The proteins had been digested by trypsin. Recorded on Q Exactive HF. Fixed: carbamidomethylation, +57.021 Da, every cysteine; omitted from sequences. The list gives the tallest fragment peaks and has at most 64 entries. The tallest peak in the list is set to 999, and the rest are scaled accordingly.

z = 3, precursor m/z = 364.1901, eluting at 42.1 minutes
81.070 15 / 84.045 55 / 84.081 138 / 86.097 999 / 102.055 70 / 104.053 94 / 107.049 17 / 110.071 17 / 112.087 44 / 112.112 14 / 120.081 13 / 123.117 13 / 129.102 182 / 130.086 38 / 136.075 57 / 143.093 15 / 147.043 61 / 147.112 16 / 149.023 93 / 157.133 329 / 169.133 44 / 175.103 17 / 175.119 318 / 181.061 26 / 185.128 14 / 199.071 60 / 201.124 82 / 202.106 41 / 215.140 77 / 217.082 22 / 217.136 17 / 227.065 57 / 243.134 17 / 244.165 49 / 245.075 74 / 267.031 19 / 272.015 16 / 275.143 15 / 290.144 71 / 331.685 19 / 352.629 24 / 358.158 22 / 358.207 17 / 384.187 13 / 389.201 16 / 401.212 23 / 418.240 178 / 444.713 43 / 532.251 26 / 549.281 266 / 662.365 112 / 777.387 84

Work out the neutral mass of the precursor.
Evaluating 3 × (m/z − 1.00728) gives 1089.548 Da.

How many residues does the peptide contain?
It contains 9 residues.

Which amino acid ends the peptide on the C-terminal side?
R = arginine.

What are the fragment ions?
y1 (175.119); y2 (290.144); y3 (418.240); y4 (549.281); y4^2 (275.143); y5 (662.365); y5^2 (331.685); y6 (777.387); y6^2 (389.201); b2 (185.128); b7^2 (401.212); y4-NH3 (532.251); y7-H2O^2 (444.713); a2 (157.133); internal LE-CO (215.140); internal ED-CO (217.082); internal ED-H2O (227.065); internal LE (243.134); internal ED (245.075); internal LED (358.158); imm(E-H2O) (84.045); imm(K-NH3) (84.081); imm(L/I) (86.097); imm(E) (102.055); imm(M) (104.053); imm(R-NH3) (112.087)

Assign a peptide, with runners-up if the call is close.
* ALEDLMKDR (99%)

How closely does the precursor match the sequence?
By calculation the m/z is 364.1902, which means an error of -0.3 ppm.